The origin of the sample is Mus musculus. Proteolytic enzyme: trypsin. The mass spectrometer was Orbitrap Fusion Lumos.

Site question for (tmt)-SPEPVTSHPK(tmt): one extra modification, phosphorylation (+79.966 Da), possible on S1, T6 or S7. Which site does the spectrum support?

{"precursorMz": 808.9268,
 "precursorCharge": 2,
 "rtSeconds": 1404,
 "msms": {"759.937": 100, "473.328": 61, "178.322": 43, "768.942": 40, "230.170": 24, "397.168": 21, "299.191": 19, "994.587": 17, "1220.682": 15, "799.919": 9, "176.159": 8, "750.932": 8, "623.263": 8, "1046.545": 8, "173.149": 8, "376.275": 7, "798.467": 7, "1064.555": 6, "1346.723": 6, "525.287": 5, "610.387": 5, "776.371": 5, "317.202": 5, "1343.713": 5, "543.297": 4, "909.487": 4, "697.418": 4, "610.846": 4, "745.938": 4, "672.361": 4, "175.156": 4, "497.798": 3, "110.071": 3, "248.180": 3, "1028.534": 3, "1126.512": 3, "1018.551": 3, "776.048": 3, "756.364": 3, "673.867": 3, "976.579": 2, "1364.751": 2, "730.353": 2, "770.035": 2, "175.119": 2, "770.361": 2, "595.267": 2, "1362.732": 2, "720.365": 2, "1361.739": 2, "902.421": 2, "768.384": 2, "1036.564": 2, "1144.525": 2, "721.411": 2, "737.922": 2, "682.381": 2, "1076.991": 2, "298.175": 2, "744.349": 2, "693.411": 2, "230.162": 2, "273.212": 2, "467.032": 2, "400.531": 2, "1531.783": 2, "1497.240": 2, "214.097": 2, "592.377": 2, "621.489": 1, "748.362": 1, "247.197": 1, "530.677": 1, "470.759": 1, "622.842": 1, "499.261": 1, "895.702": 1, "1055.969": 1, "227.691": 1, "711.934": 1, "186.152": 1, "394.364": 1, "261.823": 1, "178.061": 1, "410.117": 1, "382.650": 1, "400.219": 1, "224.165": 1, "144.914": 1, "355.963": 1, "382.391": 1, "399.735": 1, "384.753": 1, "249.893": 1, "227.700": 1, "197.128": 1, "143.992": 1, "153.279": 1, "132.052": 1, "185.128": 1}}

S1 is the modified position, so the peptide reads (tmt)-S(ph)PEPVTSHPK(tmt). Evidence: b1 at 397.168, y7 at 994.587 and y9 at 1220.682. Fits S1. Does not fit T6. A fit to b1 at 397.168, y7 at 994.587 and y9 at 1220.682 is obtained with S1 and not with S7.

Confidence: high
Matched peaks:
376.28	y1
473.33	y2
610.39	y3
697.42	y4
798.47	y5
399.74	y5++
994.59	y7
497.80	y7++
1220.68	y9
610.85	y9++
397.17	b1
623.26	b3
1144.53	b8
592.38	y3-H2O
976.58	y7-H2O
525.29	b3-H3PO4
721.41	b5-H3PO4
902.42	b6-H2O
909.49	b7-H3PO4
1046.55	b8-H3PO4
1126.51	b8-H2O
595.27	a3
759.94	parent-H3PO4++
799.92	parent-H2O++
197.13	int(PV)
298.18	int(PVT)
110.07	immonium H
230.17	whole tag